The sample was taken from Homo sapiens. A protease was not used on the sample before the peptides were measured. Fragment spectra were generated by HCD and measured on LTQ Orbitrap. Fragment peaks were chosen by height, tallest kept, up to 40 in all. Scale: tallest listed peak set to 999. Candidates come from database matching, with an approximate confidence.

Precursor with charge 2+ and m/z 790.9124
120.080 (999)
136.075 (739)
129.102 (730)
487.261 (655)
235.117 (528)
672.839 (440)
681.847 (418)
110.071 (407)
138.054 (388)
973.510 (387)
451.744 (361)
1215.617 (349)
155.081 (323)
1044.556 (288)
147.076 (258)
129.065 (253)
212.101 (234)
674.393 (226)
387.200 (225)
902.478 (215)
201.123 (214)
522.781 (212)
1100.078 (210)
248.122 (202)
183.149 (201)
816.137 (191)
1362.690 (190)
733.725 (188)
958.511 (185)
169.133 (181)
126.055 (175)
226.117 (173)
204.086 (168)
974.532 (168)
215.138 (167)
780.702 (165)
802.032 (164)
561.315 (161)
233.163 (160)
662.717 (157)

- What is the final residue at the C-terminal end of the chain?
  Serine (S)

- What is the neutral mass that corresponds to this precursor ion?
  1579.810 Da, found by subtracting 1.00728 from the m/z and multiplying the difference by 2.

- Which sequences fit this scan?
  HPNIVINNAAGNFIS
Certainty: almost certain, 99%

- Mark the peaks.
  235.117 = b2 | 561.315 = b5 | 674.393 = b6 | 902.478 = b8 | 451.744 = b8^2+ | 973.510 = b9 | 487.261 = b9^2+ | 1044.556 = b10 | 522.781 = b10^2+ | 1215.617 = b12 | 1362.690 = b13 | 681.847 = b13^2+ | 201.123 = y2-H2O | 672.839 = b13-H2O^2+ | 129.065 = int(AG) | 212.101 = int(PN) | 110.071 = H immonium | 120.080 = F immonium

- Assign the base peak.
  m/z 120.080 is labelled F immonium, which refers to the immonium ion of phenylalanine.